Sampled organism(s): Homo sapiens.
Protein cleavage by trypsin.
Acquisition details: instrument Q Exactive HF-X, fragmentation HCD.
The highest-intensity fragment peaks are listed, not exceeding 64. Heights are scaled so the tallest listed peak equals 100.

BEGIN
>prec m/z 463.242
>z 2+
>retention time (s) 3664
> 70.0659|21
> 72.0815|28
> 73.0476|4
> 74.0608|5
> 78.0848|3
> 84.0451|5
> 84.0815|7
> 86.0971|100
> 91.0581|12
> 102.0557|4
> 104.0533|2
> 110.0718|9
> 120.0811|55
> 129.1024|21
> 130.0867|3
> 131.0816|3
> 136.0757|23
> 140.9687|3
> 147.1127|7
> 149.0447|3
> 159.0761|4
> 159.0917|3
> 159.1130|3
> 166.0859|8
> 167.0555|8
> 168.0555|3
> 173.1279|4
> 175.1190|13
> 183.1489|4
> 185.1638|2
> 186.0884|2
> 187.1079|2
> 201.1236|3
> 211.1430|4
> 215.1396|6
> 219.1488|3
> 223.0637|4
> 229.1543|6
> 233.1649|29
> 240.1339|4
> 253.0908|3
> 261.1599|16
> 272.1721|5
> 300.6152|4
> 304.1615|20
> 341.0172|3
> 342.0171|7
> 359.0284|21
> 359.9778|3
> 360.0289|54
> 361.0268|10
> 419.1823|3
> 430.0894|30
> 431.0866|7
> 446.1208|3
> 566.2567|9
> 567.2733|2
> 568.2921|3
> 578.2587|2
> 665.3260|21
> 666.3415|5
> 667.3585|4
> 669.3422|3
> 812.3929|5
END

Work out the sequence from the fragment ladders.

The uncharged mass of the precursor at m/z 463.242 (2+) is 924.469 Da.

y series, reading in from the C-terminus, initial value water plus a proton (19.018):
y1 175.1190: +156.1012 = R
y2 304.1615: +129.0425 = E
y4 566.2567: +262.0952 = a gap that may be D + F, or M + M (this step gives no order)
y5 665.3260: +99.0693 = V
y6 812.3929: +147.0669 = F
Step from the last y ion to MH+: 113.08 = L/I

These singly charged ions give only part of the sequence: LFV[262.0952]ER. Mass does not tell L from I, so L stands for either.

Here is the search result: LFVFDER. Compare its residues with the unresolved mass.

The gap of 262.0952 is FD, calculated 262.095.
Total: 924.471 Da calculated, 924.469 Da from the precursor.

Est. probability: 0.99
Identified fragments: 72.0815 [Imm-V]; 84.0451 [Imm-E-H2O]; 86.0971 [Imm-L/I]; 102.0557 [Imm-E]; 120.0811 [Imm-F]; 175.1190 [y1+]; 233.1649 [a2+]; 261.1599 [b2+]; 304.1615 [y2+]; 566.2567 [y4+]; 665.3260 [y5+]; 812.3929 [y6+]